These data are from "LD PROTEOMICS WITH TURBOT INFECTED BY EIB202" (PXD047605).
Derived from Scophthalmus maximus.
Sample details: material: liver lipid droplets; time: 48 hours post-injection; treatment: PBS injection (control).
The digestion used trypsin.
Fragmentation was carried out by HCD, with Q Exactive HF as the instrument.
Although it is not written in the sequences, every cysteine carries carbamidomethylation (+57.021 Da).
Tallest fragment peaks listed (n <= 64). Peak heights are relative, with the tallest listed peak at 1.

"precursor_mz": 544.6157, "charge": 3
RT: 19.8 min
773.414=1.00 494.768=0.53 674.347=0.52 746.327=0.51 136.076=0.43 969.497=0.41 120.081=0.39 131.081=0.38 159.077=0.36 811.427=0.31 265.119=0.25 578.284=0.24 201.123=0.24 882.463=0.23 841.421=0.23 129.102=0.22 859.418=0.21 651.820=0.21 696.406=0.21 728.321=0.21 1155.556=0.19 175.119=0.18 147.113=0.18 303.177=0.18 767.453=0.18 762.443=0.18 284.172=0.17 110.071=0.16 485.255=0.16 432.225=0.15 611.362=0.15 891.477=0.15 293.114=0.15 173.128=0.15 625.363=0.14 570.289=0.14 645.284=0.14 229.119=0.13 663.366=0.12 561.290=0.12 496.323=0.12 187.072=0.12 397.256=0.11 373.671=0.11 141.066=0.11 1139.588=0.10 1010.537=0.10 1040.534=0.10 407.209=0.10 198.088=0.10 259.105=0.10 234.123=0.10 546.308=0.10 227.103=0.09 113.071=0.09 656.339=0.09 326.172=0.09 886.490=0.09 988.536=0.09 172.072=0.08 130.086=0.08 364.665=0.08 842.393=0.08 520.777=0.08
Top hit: KEASDNTIVELEQR (very high, 99%)
Elemental formula: C67H114N20O27 | Mass error: +5.5 ppm | Matched intensity: 28% | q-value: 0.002 | Neutral mass: 1630.825 Da
Marked peaks: y1 175.119 | y2 303.177 | y3 432.225 | y5 674.347 | y6 773.414 | y7 886.490 | b6 645.284 | b7 746.327 | b7++ 373.671 | b8 859.418 | y5-H2O 656.339 | b7-H2O 728.321 | b7-H2O++ 364.665 | b8-NH3 842.393